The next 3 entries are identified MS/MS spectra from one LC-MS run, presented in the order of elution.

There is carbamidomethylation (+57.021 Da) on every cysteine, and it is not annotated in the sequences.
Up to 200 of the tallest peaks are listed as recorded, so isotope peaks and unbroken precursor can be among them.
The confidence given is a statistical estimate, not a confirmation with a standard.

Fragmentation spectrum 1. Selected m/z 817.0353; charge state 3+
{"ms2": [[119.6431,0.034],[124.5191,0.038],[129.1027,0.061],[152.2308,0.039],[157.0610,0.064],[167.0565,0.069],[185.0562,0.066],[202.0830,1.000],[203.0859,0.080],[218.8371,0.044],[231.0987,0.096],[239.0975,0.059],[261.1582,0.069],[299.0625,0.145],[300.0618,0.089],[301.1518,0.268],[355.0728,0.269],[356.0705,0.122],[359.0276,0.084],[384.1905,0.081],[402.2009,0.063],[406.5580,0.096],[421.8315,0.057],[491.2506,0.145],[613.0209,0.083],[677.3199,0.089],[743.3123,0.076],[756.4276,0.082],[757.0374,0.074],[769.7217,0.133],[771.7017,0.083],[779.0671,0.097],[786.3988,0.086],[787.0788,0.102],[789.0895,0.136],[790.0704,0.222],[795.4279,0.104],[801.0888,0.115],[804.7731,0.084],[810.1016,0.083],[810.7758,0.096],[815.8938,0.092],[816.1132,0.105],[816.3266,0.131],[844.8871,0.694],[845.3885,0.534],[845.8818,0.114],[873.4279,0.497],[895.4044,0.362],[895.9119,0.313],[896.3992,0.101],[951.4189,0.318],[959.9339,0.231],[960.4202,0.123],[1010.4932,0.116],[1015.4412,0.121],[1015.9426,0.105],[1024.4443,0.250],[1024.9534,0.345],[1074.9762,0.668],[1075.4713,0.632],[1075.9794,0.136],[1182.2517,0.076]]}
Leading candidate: SNVTEETPEGEEHHPVADTENK
Est. probability: 0.99
Peak identities:
| m/z | ion |
|---|---|
| 202.0830 | b2 |
| 844.8871 | y15 2+ |
| 1074.9762 | y19 2+ |
| 1075.4713 | y19 2+ 13C |
| 845.3885 | y15 2+ 13C |
| 873.4279 | y8 |
| 895.4044 | y16 2+ |
| 1024.9534 | y18 2+ 13C |
| 951.4189 | y17-NH3 2+ |
| 895.9119 | y16 2+ 13C |
| 301.1518 | b3 |
| 1024.4443 | y18 2+ |
| 959.9339 | y17 2+ |
| 491.2506 | y4 |
| 1075.9794 | y19 2+ 13C2 |
| 1015.4412 | y18-H2O 2+ |
| 1010.4932 | y9 |
| 1015.9426 | y18-H2O 2+ 13C |
| 231.0987 | TE internal |
| 677.3199 | y6 |
| 384.1905 | b4-H2O |
| 203.0859 | b2 13C |
| 743.3123 | b7-H2O |
| 261.1582 | y2 |
| 185.0562 | b2-NH3 |
| 402.2009 | b4 |
| 129.1027 | y1-H2O |

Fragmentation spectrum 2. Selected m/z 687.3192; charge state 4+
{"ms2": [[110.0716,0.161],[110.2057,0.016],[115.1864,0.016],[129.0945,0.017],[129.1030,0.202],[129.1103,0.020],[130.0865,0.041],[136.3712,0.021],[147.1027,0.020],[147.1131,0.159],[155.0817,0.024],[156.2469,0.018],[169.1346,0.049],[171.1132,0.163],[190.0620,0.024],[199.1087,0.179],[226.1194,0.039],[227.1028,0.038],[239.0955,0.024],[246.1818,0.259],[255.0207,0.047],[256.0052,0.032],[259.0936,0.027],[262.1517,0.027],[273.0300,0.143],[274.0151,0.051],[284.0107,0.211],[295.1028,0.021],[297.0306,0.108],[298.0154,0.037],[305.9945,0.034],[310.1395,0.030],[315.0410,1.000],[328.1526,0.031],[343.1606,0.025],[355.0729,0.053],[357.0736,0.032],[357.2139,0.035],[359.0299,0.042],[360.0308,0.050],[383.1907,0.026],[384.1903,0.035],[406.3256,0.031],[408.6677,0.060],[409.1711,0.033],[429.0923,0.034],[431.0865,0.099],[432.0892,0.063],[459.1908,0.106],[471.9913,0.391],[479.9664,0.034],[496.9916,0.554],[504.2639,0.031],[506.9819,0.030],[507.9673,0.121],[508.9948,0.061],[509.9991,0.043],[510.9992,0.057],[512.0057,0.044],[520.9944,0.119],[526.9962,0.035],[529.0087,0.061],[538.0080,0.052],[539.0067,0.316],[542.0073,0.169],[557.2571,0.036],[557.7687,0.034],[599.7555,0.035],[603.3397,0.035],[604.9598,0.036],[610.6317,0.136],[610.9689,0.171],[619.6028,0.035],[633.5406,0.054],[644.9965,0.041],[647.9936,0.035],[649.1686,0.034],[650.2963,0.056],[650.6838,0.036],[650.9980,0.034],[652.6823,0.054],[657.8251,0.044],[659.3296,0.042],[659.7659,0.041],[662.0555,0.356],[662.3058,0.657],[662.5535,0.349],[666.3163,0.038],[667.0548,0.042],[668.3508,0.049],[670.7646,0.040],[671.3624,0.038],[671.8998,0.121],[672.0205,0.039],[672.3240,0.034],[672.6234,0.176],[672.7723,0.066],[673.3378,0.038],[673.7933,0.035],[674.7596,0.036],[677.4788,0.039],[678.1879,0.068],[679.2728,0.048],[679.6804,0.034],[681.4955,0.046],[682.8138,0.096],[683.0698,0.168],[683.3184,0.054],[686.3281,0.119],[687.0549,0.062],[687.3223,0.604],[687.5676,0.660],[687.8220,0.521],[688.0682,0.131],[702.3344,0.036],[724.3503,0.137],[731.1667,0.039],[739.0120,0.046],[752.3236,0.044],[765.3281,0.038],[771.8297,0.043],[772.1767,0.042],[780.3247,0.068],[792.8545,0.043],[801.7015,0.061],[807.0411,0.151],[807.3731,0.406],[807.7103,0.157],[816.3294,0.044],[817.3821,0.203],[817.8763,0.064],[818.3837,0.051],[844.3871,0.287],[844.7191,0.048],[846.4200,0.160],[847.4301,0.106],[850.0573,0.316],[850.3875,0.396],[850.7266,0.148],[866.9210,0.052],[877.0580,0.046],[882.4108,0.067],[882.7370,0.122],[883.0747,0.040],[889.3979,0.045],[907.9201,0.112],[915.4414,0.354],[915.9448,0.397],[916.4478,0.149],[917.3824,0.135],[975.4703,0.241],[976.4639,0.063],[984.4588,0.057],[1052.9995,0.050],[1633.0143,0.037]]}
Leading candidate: TPEGEEHHPVADTENKENEVEEVK
Est. probability: 0.99
Peak identities:
| m/z | ion |
|---|---|
| 687.5676 | parent 4+ 13C |
| 662.3058 | y23 4+ 13C |
| 687.3223 | parent 4+ |
| 687.8220 | parent 4+ 13C2 |
| 807.3731 | y21 3+ 13C |
| 915.9448 | y16 2+ 13C |
| 850.3875 | y22 3+ 13C |
| 662.0555 | y23 4+ |
| 915.4414 | y16 2+ |
| 662.5535 | y23 4+ 13C2 |
| 850.0573 | y22 3+ |
| 246.1818 | y2 |
| 975.4703 | y8 |
| 817.3821 | y14 2+ |
| 129.1030 | y1-H2O |
| 199.1087 | b2 |
| 610.9689 | y16 3+ 13C |
| 683.0698 | parent-NH3 4+ |
| 171.1132 | a2 |
| 110.0716 | imm(H) |
| 846.4200 | y7 |
| 147.1131 | y1 |
| 807.7103 | y21 3+ 13C2 |
| 807.0411 | y21 3+ |
| 916.4478 | y16 2+ 13C2 |
| 850.7266 | y22 3+ 13C2 |
| 724.3503 | y12 2+ |
| 610.6317 | y16 3+ |
| 917.3824 | b8 |
| 688.0682 | parent 4+ 13C3 |
| 847.4301 | y7 13C |
| 459.1908 | b8 2+ |
| 682.8138 | parent-H2O 4+ |
| 780.3247 | b7 |
| 882.4108 | y23 3+ |
| 817.8763 | y14 2+ 13C |
| 650.2963 | b12 2+ |
| 683.3184 | parent-NH3 4+ 13C |
| 866.9210 | y15 2+ |
| 818.3837 | y14 2+ 13C2 |
| 679.2728 | PEGEEH internal |
| 752.3236 | a7 |
| 130.0865 | y1-NH3 |
| 765.3281 | b14 2+ |
| 557.2571 | b10 2+ |
| 357.2139 | y3-H2O |
| 603.3397 | y5 |
| 328.1526 | b3 |
| 504.2639 | y4 |
| 310.1395 | b3-H2O |
| 343.1606 | NEV internal |

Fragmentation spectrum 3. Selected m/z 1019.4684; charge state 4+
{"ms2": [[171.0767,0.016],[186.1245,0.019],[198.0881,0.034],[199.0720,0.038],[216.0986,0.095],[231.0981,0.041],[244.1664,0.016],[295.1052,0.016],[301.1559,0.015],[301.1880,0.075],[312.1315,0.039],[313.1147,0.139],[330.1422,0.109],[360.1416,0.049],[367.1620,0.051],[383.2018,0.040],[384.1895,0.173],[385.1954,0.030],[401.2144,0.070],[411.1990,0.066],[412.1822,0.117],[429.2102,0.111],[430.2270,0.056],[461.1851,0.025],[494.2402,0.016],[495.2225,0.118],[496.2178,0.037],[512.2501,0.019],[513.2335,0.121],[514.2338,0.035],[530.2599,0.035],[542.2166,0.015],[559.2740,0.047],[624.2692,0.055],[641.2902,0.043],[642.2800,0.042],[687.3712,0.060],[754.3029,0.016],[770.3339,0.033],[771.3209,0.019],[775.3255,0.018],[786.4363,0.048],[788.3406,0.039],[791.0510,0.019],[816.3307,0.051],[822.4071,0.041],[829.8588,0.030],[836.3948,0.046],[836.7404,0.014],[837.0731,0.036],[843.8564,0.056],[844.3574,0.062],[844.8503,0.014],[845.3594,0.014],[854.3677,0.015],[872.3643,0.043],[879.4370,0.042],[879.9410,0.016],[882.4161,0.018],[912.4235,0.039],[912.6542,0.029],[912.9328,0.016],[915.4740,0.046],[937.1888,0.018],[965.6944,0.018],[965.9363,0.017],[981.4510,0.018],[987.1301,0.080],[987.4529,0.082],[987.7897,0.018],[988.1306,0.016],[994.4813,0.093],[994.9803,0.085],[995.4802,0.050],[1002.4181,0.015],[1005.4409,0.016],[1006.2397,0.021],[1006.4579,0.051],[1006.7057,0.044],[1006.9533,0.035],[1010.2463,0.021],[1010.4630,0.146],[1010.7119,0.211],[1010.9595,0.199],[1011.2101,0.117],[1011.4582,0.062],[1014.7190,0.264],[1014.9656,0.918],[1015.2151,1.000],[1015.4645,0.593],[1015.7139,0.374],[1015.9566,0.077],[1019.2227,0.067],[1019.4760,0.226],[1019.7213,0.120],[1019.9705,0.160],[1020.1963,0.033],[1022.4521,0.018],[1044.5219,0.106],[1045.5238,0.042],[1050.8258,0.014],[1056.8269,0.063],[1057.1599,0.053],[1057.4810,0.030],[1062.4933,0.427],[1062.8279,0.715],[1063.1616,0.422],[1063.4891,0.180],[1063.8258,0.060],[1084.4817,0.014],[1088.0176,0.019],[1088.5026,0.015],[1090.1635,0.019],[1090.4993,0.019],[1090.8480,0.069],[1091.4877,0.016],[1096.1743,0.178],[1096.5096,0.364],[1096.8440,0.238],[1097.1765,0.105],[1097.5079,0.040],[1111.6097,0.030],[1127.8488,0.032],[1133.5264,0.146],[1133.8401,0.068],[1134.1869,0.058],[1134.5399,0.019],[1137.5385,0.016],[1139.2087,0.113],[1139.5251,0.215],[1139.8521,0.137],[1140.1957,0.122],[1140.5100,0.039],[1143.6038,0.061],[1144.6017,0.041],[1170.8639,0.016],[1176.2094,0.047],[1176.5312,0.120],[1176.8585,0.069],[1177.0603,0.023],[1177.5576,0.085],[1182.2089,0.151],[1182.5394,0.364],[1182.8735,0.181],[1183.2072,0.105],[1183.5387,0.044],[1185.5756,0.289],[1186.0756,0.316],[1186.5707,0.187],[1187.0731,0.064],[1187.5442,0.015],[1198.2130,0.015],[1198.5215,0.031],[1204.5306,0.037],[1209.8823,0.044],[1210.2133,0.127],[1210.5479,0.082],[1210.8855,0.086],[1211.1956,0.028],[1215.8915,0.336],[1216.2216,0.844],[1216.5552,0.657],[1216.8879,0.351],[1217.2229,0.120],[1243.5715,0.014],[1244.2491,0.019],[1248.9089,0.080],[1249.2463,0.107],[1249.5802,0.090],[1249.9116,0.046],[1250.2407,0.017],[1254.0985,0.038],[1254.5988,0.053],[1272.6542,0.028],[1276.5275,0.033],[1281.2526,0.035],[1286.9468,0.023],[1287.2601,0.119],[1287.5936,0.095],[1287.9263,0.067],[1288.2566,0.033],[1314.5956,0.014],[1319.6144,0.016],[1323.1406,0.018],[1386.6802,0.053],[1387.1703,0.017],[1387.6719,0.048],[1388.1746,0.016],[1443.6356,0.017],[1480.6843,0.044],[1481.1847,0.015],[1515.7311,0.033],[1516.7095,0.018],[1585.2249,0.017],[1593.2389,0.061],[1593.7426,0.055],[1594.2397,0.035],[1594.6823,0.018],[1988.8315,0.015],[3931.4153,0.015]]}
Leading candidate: QSNVTEETPEGEEHHPVADTENKENEVEEVKEEGPK at M+1
Est. probability: 0.90
Peak identities:
| m/z | ion |
|---|---|
| 1015.2151 | parent-NH3 4+ 13C |
| 1014.9656 | parent-NH3 4+ |
| 1216.2216 | y32 3+ 13C |
| 1062.8279 | y28 3+ 13C |
| 1216.5552 | y32 3+ 13C2 |
| 1015.4645 | parent-NH3 4+ 13C2 |
| 1062.4933 | y28 3+ |
| 1063.1616 | y28 3+ 13C2 |
| 1015.7139 | parent-NH3 4+ 13C3 |
| 1096.5096 | y29 3+ 13C |
| 1182.5394 | y31 3+ 13C |
| 1216.8879 | y32 3+ 13C3 |
| 1215.8915 | y32 3+ |
| 1186.0756 | y21 2+ 13C |
| 1185.5756 | y21 2+ |
| 1014.7190 | parent-H2O 4+ |
| 1096.8440 | y29 3+ 13C2 |
| 1019.4760 | parent 4+ 13C |
| 1186.5707 | y21 2+ 13C2 |
| 1182.8735 | y31 3+ 13C2 |
| 1063.4891 | y28 3+ 13C3 |
| 1096.1743 | y29 3+ |
| 1019.9705 | parent 4+ 13C3 |
| 1182.2089 | y31 3+ |
| 313.1147 | b3-NH3 |
| 513.2335 | b5-NH3 |
| 1019.7213 | parent 4+ 13C2 |
| 412.1822 | b4-NH3 |
| 1139.2087 | y30 3+ |
| 429.2102 | b4 |
| 330.1422 | b3 |
| 1249.2463 | y33 3+ 13C |
| 1044.5219 | y9 |
| 1183.2072 | y31 3+ 13C3 |
| 1097.1765 | y29 3+ 13C3 |
| 216.0986 | b2 |
| 994.4813 | y17 2+ |
| 1249.5802 | y33 3+ 13C2 |
| 1177.5576 | y21-NH3 2+ 13C |
| 994.9803 | y17 2+ 13C |
| 987.1301 | y26 3+ |
| 1248.9089 | y33 3+ |
| 301.1880 | y3 |
| 401.2144 | a4 |
| 1019.2227 | parent 4+ |
| 411.1990 | b4-H2O |
| 1187.0731 | y21 2+ 13C3 |
| 844.3574 | b15-H2O 2+ 13C |
| 1593.2389 | y28 2+ |
| 1143.6038 | y10 |
| 687.3712 | y6 |
| 843.8564 | b15-H2O 2+ |
| 430.2270 | y4 |
| 1593.7426 | y28 2+ 13C |
| 1386.6802 | y12 |
| 1254.5988 | y22 2+ 13C |
| 995.4802 | y17 2+ 13C2 |
| 360.1416 | TEE internal |
| 1387.6719 | y12 13C |
| 786.4363 | y7 |
| 559.2740 | y5 |
| 1249.9116 | y33 3+ 13C3 |
| 915.4740 | y8 |
| 836.3948 | y22 3+ |
| 641.2902 | b6-H2O |
| 872.3643 | b8-NH3 |
| 642.2800 | b6-NH3 |
| 1045.5238 | y9 13C |
| 879.4370 | y15 2+ |
| 822.4071 | y14 2+ |
| 231.0981 | TE internal |
| 1144.6017 | y10 13C |
| 788.3406 | b7 |
| 312.1315 | b3-H2O |
| 199.0720 | b2-NH3 |
| 1254.0985 | y22 2+ |
| 1594.2397 | y28 2+ 13C2 |
| 514.2338 | b5-NH3 13C |
| 530.2599 | b5 |
| 198.0881 | b2-H2O |
| 1515.7311 | y13 |
| 770.3339 | b7-H2O |
| 1272.6542 | y11 |
| 1177.0603 | y21-NH3 2+ |
| 771.3209 | b7-NH3 |
| 512.2501 | b5-H2O |
| 775.3255 | b14-H2O 2+ |
| 244.1664 | y2 |
| 879.9410 | y15 2+ 13C |

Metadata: Sample from Homo sapiens. Dissociation method: HCD.